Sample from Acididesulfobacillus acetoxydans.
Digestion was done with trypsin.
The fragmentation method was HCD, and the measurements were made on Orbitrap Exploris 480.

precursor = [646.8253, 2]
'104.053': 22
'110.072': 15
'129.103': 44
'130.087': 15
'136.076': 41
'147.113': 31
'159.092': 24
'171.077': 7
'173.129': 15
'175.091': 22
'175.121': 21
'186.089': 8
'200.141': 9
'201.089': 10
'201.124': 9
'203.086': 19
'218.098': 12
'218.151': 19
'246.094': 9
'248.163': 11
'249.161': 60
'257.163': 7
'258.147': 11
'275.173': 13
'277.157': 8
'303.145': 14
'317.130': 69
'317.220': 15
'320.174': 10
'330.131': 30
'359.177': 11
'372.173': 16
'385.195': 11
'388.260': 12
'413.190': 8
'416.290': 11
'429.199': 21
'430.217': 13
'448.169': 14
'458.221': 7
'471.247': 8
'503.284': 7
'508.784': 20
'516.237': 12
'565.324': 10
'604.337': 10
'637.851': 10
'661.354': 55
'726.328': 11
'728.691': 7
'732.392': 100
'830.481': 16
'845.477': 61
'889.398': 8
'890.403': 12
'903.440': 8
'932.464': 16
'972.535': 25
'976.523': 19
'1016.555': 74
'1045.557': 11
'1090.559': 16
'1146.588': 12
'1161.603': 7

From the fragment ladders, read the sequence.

A neutral mass of 1291.636 Da follows from the precursor at m/z 646.8253 with charge 2+.

In the y series, reading runs from the C-terminus and begins at water plus a proton (19.018):
y1 147.113: +128.095 = K
y2 275.173: +128.060 = Q
y3 388.260: +113.087 = L/I
y4 503.284: +115.024 = D
y5 604.337: +101.053 = T
y6 661.354: +57.017 = G
y7 732.392: +71.038 = A
y8 845.477: +113.085 = L/I
y9 976.523: +131.046 = M
y10 1090.559: +114.036 = N
y11 1161.603: +71.044 = A
MH+ exceeds the last y ion by 131.04, corresponding to M

Series: b; read from: N-terminus; start: a proton (1.007):
b2 203.086: +202.079 = a gap (could be A + M, or C + V, or D + S, or T + T, in either order)
b3 317.130: +114.044 = N
b4 448.169: +131.039 = M

Assigned peptide MANMLAGTDIQK, theoretical mass 1291.626 Da. Caveat: nothing in these steps tells L from I.

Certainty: almost certain, 99%
Fragment matches:
m/z 104.053: imm. M
m/z 129.103: y1-H2O
m/z 130.087: y1-NH3
m/z 147.113: y1
m/z 175.091: a2
m/z 203.086: b2
m/z 257.163: y2-H2O
m/z 258.147: y2-NH3
m/z 275.173: y2
m/z 317.130: b3
m/z 359.177: internal NML
m/z 388.260: y3
m/z 430.217: internal ANML
m/z 448.169: b4
m/z 503.284: y4
m/z 604.337: y5
m/z 661.354: y6
m/z 732.392: y7
m/z 845.477: y8
m/z 976.523: y9
m/z 1090.559: y10
m/z 1161.603: y11